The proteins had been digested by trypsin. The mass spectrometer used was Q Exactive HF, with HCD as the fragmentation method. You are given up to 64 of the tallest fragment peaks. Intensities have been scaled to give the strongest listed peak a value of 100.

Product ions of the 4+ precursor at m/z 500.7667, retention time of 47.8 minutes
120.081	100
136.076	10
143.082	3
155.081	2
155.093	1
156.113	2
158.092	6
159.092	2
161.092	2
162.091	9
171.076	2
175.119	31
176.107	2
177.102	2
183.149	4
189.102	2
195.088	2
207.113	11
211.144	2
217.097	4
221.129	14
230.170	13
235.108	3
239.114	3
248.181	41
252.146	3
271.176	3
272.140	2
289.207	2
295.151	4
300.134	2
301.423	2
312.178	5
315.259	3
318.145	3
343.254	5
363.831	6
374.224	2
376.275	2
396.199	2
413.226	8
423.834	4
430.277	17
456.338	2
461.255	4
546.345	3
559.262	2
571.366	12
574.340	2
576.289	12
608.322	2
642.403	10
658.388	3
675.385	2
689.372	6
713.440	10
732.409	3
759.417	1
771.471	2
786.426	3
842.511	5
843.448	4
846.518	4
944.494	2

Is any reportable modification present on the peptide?
Yes. Present: a TMT 6/10/11-plex tag on the N-terminus.

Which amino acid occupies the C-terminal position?
R, arginine.

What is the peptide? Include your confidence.
(+229.16)-FSTFSGSITGPLYTHR
Estimated confidence: high, 99%
Competing matches: -

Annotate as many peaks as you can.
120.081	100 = immonium F
136.076	10 = immonium Y
143.082	3 = n/a
155.081	2 = int GP
155.093	1 = n/a
156.113	2 = n/a
158.092	6 = y1-NH3
159.092	2 = n/a
161.092	2 = n/a
162.091	9 = n/a
171.076	2 = n/a
175.119	31 = y1
176.107	2 = n/a
177.102	2 = n/a
183.149	4 = int PL-CO
189.102	2 = n/a
195.088	2 = n/a
207.113	11 = int FS-CO
211.144	2 = int PL
217.097	4 = int FS-H2O
221.129	14 = n/a
230.170	13 = tag ion
235.108	3 = int FS
239.114	3 = int TH
248.181	41 = n/a
252.146	3 = n/a
271.176	3 = n/a
272.140	2 = n/a
289.207	2 = n/a
295.151	4 = y2-NH3
300.134	2 = n/a
301.423	2 = n/a
312.178	5 = y2
315.259	3 = n/a
318.145	3 = n/a
343.254	5 = n/a
363.831	6 = n/a
374.224	2 = n/a
376.275	2 = n/a
396.199	2 = y3-NH3
413.226	8 = y3
423.834	4 = n/a
430.277	17 = n/a
456.338	2 = n/a
461.255	4 = n/a
546.345	3 = n/a
559.262	2 = y4-NH3
571.366	12 = n/a
574.340	2 = n/a
576.289	12 = y4
608.322	2 = n/a
642.403	10 = n/a
658.388	3 = n/a
675.385	2 = n/a
689.372	6 = y5
713.440	10 = n/a
732.409	3 = n/a
759.417	1 = n/a
771.471	2 = n/a
786.426	3 = y6
842.511	5 = n/a
843.448	4 = y7
846.518	4 = n/a
944.494	2 = y8